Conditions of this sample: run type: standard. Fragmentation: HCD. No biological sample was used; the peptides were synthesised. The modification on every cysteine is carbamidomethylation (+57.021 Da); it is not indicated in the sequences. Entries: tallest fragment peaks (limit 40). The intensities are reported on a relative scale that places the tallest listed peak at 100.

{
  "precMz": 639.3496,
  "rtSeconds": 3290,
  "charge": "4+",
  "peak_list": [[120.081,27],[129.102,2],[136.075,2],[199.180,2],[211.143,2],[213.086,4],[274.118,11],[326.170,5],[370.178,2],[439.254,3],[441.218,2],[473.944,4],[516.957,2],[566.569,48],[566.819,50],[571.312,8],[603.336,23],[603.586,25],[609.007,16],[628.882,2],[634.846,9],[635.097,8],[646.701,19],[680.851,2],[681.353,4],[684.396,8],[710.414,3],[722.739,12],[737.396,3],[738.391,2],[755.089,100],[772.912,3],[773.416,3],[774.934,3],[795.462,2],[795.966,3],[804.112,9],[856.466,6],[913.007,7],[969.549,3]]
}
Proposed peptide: GSFPDIIIYEYPSLRPYRVLR - 99%
Mass error: -2.0 ppm; Matched intensity: 93%; Order not shown by the fragments: G1-S2, P12-R21
Annotation: 628.882 y10^2; 710.414 y11^2; 473.944 y11^3; 774.934 y12^2; 516.957 y12^3; 856.466 y13^2; 571.312 y13^3; 913.007 y14^2; 609.007 y14^3; 969.549 y15^2; 646.701 y15^3; 684.396 y16^3; 722.739 y17^3; 755.089 y18^3; 566.569 y18^4; 804.112 y19^3; 603.336 y19^4; 274.118 b3-H2O; 634.846 prec-H2O^4; 635.097 prec-NH3^4; 213.086 int(PD); 326.170 int(PDI); 439.254 int(PDII); 120.081 Imm-F; 136.075 Imm-Y; 566.819 y18^4 13C; 603.586 y19^4 13C